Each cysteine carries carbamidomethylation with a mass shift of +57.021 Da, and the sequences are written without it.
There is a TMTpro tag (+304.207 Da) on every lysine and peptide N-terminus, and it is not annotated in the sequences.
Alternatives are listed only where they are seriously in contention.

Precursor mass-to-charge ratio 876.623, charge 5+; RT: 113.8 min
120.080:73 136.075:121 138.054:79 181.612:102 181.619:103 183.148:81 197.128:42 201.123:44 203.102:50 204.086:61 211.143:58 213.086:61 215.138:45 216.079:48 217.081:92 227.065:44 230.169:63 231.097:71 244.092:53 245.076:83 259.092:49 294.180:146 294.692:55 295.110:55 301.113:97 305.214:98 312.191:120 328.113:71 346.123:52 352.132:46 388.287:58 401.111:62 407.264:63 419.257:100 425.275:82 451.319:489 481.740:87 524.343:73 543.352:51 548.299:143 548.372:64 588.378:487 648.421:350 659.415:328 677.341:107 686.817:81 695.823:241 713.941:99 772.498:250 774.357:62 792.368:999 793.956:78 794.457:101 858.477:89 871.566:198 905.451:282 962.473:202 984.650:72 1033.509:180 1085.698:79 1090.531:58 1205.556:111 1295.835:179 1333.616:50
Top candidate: NEEDIGAGDQGLM(+15.99)FGYATDETEECMPLTIVLAHK (99%)
Elemental formula: C176[13C]14H298N42[15N]4O65S3 | Calculated mass: 4378.0940 Da | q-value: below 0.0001 | Protein match: S-adenosylmethionine synthase isoform type-2 (MAT2A, P31153)
Fragment matches:
| m/z | ion |
|---|---|
| 792.37 | b4 |
| 451.32 | y1 |
| 588.38 | y2 |
| 648.42 | y9^2 |
| 659.42 | y3 |
| 905.45 | b5 |
| 772.50 | y4 |
| 962.47 | b6 |
| 871.57 | y5 |
| 1033.51 | b7 |
| 1295.84 | y9 |
| 294.18 | internal PLT-H2O |
| 548.30 | b2 |
| 136.08 | imm(Y) |
| 312.19 | internal PLT |
| 1205.56 | b9 |
| 677.34 | b3 |
| 794.46 | y11^2 iso1 |
| 419.26 | b1 |
| 713.94 | y10^2 |
| 305.21 | cleaved tag |
| 301.11 | internal GDQ |
| 217.08 | internal TD |
| 858.48 | y12^2 |
| 245.08 | internal ED |
| 425.28 | internal PLTI |
| 183.15 | internal PL-CO |
| 1085.70 | y7 |
| 793.96 | y11^2 |
| 524.34 | internal PLTIV |
| 120.08 | imm(F) |
| 984.65 | y6 |
| 328.11 | internal TDE-H2O |
| 231.10 | internal ET |
| 774.36 | b4-H2O |
| 213.09 | internal ET-H2O |
| 1090.53 | b8 |
| 211.14 | internal PL |
| 295.11 | internal M(+15.99)F |
| 294.69 | y2^2 |
| 244.09 | internal DQ |
| 346.12 | internal TDE |
| 543.35 | y7^2 |
| 1333.62 | b10 |
| 203.10 | internal ET-CO |
| 259.09 | internal EE |
| 352.13 | internal M(+15.99)FG |
| 215.14 | internal LT |
| 227.07 | internal ED-H2O |
| 197.13 | internal LT-H2O |

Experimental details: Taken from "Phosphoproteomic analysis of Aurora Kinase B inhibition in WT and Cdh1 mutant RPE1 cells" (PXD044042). The sample was obtained from Homo sapiens. Experimental condition: strain: RPE1; material: cells; tmt mix: wild type and Cdh1 mutant, barasertib and untreated. Protease for the digest: trypsin. Instrument: Orbitrap Eclipse (fragmentation by HCD).